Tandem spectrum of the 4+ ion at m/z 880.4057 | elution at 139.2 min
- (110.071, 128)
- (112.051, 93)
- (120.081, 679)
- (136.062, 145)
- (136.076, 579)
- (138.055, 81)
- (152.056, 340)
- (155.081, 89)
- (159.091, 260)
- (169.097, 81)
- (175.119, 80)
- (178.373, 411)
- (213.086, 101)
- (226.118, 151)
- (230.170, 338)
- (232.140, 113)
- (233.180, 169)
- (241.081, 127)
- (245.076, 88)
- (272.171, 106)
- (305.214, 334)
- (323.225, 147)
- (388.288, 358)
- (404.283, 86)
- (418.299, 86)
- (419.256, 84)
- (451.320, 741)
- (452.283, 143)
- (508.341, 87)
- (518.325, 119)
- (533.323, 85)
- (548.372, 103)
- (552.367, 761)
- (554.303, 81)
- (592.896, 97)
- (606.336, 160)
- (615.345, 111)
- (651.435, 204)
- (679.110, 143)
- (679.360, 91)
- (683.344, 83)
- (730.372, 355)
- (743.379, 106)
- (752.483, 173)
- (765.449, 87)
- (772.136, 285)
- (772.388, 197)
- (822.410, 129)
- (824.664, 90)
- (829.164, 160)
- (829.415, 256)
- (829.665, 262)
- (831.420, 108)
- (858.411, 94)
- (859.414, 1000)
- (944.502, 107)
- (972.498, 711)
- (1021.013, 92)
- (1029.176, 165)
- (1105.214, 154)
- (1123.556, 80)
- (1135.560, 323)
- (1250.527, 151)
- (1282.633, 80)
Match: (tmtpro)-FYDEIYFDS(ph)DS(ph)EDEDK(tmtpro)TVTK(tmtpro)
Assignment confidence: confident
Modified residues: a TMTpro tag on the N-terminus, phosphorylation on S9, phosphorylation on S11, a TMTpro tag on K16 and a TMTpro tag on K20; Chemical formula: C132[13C]21H229N25[15N]6O58P2; Theoretical neutral mass: 3517.5925 Da; Bonds covered: 12 of 19; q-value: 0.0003; Taxon: Mus musculus; Residues whose order the peaks leave open: D8-D15
Labelled peaks: 859.414: b4; 552.367: y2; 451.320: y1; 972.498: b5; 120.081: imm. F; 136.076: imm. Y; 730.372: b3; 305.214: whole tag; 1135.560: b6; 651.435: y3; 752.483: y4; 452.283: b1; 615.345: b2; 831.420: a4; 944.502: a5; 592.896: y5²⁺; 245.076: int. DE; 1282.633: b7

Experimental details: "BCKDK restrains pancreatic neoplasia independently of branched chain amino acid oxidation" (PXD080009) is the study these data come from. Sample: Mus musculus. The sample: material: pancreas tissue; extract: phosphopeptide enrichment (Fe-NTA). Digestion of the proteins employed trypsin. Spectra were recorded on Orbitrap Fusion Lumos using HCD fragmentation.